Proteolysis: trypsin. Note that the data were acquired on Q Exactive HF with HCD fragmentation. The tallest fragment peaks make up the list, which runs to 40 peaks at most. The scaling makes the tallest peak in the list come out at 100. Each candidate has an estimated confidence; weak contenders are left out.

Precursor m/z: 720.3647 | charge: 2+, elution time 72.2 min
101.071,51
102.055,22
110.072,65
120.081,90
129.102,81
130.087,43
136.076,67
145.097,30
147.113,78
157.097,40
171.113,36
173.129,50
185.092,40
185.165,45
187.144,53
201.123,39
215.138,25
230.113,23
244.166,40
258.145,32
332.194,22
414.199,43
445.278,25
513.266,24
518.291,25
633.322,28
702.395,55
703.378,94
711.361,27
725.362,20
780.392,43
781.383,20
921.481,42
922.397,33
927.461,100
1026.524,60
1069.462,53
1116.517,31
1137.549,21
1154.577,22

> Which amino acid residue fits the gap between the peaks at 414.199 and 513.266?
The gap comes to 99.067. The residue that fits is valine (V), residue mass 99.068.

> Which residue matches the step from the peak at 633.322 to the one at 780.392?
Between the peaks lies a gap of 147.070, matching phenylalanine (F), for which the residue mass is 147.068.

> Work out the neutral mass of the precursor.
The neutral mass is 1438.715 Da, from (m/z − 1.00728) × 2.

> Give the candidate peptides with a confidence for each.
- SPTQVFFDSANVK [0.99]

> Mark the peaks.
101.071 (immonium Q) | 120.081 (immonium F) | 129.102 (y1-H2O+) | 130.087 (y1-NH3+) | 147.113 (y1+) | 157.097 (a2+) | 185.092 (b2+) | 230.113 (int(TQ)) | 258.145 (a3+) | 414.199 (b4+) | 513.266 (b5+) | 518.291 (y5+) | 633.322 (y6+) | 711.361 (precursor-H2O++) | 780.392 (y7+) | 927.461 (y8+) | 1026.524 (y9+) | 1137.549 (y10-NH3+) | 1154.577 (y10+)